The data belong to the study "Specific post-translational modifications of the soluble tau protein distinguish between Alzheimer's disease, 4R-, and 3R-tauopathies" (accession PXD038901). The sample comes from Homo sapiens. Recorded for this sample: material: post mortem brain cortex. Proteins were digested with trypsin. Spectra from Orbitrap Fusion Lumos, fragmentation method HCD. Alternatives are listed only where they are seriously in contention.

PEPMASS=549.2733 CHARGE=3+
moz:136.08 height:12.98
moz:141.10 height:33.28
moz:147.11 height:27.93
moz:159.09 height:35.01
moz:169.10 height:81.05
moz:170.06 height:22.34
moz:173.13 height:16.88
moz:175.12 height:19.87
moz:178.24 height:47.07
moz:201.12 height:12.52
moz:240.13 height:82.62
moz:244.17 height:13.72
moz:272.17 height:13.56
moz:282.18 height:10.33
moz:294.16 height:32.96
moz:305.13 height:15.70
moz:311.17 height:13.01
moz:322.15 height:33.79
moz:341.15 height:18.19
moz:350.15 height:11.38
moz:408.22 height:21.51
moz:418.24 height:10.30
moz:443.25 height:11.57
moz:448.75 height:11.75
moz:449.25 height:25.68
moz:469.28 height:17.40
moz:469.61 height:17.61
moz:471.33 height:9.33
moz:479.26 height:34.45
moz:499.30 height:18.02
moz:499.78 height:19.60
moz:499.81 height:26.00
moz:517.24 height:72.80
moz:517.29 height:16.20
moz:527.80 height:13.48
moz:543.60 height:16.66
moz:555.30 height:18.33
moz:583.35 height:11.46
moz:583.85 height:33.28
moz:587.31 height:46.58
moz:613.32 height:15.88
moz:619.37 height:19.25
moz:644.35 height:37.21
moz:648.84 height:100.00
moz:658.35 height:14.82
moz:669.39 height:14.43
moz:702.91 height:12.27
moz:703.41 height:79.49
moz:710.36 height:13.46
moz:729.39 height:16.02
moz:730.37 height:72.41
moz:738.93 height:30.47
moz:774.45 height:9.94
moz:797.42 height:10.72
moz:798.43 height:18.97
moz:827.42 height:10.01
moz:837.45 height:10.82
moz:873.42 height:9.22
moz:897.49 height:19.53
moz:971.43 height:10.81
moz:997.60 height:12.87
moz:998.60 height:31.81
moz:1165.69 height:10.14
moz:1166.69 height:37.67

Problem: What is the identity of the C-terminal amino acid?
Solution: Lysine, symbol K.

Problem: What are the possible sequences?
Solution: WYAGRDPAAAPATGNK
Est. probability: 99%
Also possible: -

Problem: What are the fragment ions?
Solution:
immonium Y	136.08
y1	147.11
immonium W	159.09
PAA internal	240.13
y6 2+	294.16
PAAA internal	311.17
a2	322.15
b2	350.15
PAAAP internal	408.22
PAAAPA internal	479.26
p-NH3 3+	543.60
y6	587.31
y13 2+	613.32
y14 2+	648.84
y7	658.35
y8	729.39
y15 2+	730.37
b9-NH3	971.43

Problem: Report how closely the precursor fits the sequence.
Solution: Using the theoretical m/z of 549.2742, one obtains an error of -1.7 ppm.

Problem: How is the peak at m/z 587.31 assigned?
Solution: At m/z 587.31 the ion is y6, which denotes the last 6 residues (PATGNK), charge 1+.

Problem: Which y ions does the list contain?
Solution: y1, y6, y7, y8, y13, y14 and y15.